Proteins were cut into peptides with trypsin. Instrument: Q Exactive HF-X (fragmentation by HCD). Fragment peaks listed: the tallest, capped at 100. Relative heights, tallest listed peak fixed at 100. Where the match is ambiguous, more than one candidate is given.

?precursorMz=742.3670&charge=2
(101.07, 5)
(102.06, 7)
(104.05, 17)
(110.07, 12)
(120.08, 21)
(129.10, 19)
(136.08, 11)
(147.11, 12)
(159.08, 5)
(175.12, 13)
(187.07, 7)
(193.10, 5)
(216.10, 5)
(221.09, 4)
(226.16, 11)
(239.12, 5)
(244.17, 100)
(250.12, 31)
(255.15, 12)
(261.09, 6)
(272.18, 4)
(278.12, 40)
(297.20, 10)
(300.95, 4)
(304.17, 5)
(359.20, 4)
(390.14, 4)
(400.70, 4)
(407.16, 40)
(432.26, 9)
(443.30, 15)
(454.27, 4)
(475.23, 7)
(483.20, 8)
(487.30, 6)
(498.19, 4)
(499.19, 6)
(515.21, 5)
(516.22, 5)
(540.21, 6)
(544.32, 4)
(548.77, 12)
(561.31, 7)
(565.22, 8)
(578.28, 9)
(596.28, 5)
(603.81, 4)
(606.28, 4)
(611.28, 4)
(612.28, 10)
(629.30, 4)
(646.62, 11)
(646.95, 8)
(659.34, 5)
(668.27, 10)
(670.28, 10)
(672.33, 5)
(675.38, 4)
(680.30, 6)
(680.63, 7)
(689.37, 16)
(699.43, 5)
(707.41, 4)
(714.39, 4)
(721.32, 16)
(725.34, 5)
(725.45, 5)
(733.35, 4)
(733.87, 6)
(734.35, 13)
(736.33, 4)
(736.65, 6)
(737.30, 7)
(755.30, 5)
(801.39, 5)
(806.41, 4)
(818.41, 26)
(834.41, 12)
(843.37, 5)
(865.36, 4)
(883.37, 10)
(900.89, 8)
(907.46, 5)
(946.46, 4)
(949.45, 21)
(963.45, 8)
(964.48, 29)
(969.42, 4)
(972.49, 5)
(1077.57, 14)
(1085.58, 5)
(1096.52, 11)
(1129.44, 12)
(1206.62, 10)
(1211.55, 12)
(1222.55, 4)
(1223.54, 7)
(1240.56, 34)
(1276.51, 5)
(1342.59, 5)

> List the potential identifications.
NYEIGTFGDKDPK
Reliability: 0.99

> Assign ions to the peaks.
y1 (147.11); y2 (244.17); y3 (359.20); y4 (487.30); y6 (659.34); y7 (806.41); y8 (907.46); y9 (964.48); y10 (1077.57); y11 (1206.62); y11 2+ (603.81); b2 (278.12); b3 (407.16); b11 (1240.56); y1-H2O (129.10); y2-H2O (226.16); b2-NH3 (261.09); b3-NH3 (390.14); b11-H2O (1222.55); b11-NH3 (1223.54); b11-NH3 2+ (612.28); a2 (250.12); p-H2O 2+ (733.35); int(GT) (159.08); imm E (102.06); imm F (120.08); imm Y (136.08)